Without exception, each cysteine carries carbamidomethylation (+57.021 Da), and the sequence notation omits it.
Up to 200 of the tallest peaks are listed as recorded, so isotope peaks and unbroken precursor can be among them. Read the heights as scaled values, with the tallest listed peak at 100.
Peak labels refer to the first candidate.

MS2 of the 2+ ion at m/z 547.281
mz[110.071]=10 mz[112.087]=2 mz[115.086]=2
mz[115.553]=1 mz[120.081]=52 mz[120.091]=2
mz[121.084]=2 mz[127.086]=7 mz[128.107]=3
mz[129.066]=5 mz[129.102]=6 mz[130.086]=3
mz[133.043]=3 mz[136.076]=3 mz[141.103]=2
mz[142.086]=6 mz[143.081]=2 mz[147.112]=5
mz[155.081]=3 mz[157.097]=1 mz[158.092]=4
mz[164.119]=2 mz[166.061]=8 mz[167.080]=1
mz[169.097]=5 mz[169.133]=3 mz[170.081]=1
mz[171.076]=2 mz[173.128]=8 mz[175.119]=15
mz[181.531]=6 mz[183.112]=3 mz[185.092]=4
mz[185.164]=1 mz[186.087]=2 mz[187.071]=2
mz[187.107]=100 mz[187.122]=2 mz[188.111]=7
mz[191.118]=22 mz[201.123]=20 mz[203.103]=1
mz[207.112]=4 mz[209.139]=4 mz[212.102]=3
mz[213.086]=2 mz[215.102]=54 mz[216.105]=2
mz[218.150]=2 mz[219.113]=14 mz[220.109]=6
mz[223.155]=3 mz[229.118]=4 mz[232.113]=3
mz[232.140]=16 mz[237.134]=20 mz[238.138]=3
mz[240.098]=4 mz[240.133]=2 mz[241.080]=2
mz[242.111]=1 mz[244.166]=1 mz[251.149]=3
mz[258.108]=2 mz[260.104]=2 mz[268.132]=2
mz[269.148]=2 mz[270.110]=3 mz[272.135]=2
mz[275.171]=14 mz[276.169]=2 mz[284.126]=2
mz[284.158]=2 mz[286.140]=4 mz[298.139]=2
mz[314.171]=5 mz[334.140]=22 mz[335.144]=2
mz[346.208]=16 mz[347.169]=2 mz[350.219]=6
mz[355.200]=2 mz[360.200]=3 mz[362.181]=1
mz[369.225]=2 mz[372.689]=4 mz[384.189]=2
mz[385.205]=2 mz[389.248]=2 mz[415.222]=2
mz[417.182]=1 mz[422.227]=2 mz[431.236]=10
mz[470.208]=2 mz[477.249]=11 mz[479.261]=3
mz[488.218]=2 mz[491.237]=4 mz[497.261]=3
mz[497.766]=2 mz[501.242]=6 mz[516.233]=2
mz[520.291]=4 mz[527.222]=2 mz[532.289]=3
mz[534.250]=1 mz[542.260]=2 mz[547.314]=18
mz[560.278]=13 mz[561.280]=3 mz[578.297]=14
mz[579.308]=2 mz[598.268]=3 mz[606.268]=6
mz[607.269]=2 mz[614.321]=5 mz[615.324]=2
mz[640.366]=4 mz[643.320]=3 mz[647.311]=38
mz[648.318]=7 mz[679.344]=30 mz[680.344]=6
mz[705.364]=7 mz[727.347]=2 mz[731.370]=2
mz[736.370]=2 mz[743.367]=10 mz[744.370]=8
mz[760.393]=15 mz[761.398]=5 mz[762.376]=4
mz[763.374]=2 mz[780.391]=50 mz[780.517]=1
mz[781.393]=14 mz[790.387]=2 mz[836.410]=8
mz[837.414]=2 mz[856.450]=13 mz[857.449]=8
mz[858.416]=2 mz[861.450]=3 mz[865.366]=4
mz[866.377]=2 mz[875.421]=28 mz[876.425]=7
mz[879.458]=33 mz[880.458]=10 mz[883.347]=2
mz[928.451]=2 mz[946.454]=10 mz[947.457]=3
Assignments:
129.066 internal-AG
129.102 y1-H2O
130.086 y1-NH3
147.112 y1
185.092 internal-TT-H2O
187.107 a2
188.111 a2 M+1
201.123 y2-NH3
203.103 internal-TT
215.102 b2
216.105 b2 M+1
218.150 y2
260.104 internal-MAG
275.171 y3
314.171 b3
334.140 internal-TTM
335.144 internal-TTM M+1
346.208 y4
415.222 b4
477.249 y5
578.297 y6
679.344 y7
680.344 y7 M+1
762.376 y8-H2O
763.374 y8-H2O M+1
780.391 y8
781.393 y8 M+1
861.450 y9-H2O
879.458 y9
880.458 y9 M+1
Peptide: DVVTTTMAGAK 99%
PTMs: none; Formula: C45H80N12O17S; Monoisotopic mass: 1092.5485 Da; Order not shown by the fragments: D1-V2
Looks chimeric with: VHIEIGPDGR (2+), giving y1 175.119, y2 232.140, b2 237.134, y3 347.169, b3 350.219, b4 479.261, y5 501.242, y6 614.321, y7 743.367, y8 856.450

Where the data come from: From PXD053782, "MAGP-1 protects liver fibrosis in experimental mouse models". Biological source: Mus musculus. The study asks how loss of the microfibril protein MFAP-2 affects the extracellular matrix in fibrotic mouse liver. Livers from Mfap2 knockout mice and wild-type littermates, both given carbon tetrachloride (CCl4) for 8 weeks, were decellularized, and the insoluble matrisome of the scaffolds was compared by label-free proteomics. The digest was prepared with trypsin. The instrument was LTQ Orbitrap Elite, and the fragmentation method was HCD.